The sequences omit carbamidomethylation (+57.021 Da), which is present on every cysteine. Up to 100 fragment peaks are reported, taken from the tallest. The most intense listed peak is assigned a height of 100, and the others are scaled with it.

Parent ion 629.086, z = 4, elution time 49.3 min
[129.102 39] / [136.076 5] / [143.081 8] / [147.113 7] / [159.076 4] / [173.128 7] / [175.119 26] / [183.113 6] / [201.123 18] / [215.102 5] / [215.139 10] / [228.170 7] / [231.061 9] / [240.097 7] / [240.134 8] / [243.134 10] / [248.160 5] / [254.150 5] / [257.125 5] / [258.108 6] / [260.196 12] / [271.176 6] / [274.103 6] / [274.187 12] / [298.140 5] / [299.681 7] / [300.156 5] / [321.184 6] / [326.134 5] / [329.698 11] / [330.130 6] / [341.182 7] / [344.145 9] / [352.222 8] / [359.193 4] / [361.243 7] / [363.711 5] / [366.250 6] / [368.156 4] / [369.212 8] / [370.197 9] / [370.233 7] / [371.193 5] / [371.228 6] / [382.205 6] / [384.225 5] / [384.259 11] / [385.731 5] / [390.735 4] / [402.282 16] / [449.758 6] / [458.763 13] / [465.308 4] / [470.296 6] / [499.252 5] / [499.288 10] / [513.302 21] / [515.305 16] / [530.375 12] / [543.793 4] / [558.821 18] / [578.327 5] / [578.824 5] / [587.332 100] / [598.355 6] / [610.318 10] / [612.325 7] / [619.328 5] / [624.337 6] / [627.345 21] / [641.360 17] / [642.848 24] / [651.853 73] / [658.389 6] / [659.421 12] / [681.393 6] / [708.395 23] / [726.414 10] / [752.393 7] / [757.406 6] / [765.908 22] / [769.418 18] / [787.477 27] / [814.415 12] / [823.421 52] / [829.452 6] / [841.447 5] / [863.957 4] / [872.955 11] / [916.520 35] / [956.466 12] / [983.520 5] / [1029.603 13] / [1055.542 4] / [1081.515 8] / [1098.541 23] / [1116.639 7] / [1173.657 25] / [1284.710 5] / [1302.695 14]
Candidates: {"[+43.0058]-VKLEQQVDDLEGSLEQEKKVR": 0.99}
Modifications: carbamylation on the N-terminus
Formula: C106H181N31O39
Share of listed intensity explained: 74%
Bond coverage: 20 of 20
Precursor neutral mass: 2512.315 Da
Order not fixed by the main ion series: none
Peak identities:
175.12 → y1 +R
274.19 → y2 +V
402.28 → y3 +K
530.38 → y4 +K
659.42 → y5 +E
787.48 → y6 +Q
916.52 → y7 +E
458.76 → y7++
1029.60 → y8 +L
515.31 → y8++
1116.64 → y9 +S
558.82 → y9++
1173.66 → y10 +G
587.33 → y10++
1302.70 → y11 +E
651.85 → y11++
708.40 → y12++ +L
765.91 → y13++ +D
823.42 → y14++ +D
872.96 → y15++ +V
143.08 → b1 +[+43.0058]-V
271.18 → b2 +K
384.26 → b3 +L
513.30 → b4 +E
641.36 → b5 +Q
321.18 → b5++
769.42 → b6 +Q
983.52 → b8 +VD
1098.54 → b9 +D
385.73 → y6-NH3++
449.76 → y7-H2O++
578.33 → y10-H2O++
578.82 → y10-NH3++
642.85 → y11-H2O++
814.42 → y14-H2O++
863.96 → y15-H2O++
254.15 → b2-NH3
366.25 → b3-H2O
624.34 → b5-NH3
752.39 → b6-NH3
1081.52 → b9-NH3
173.13 → int. SL-CO
183.11 → int. SL-H2O
201.12 → int. SL
215.10 → int. VD
215.14 → int. LE-CO
228.17 → int. KV
231.06 → int. DD
240.10 → int. EQ-H2O
243.13 → int. LE
257.13 → int. QQ
258.11 → int. EQ
274.10 → int. EGS
300.16 → int. LEG
330.13 → int. VDD
344.15 → int. DDL
371.19 → int. LEQ
371.23 → int. KLE
499.25 → int. LEQQ
499.29 → int. KLEQ

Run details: The material is from Homo sapiens. Sample conditions: clinical group: histologically normal; time: fetal; material: heart; extract: basic reversed-phase peptide fractionation; method: basic reversed-phase fractionation, LTQ Orbitrap Elite; fraction: 12. Protein digestion was performed with trypsin. Ions fragmented via HCD.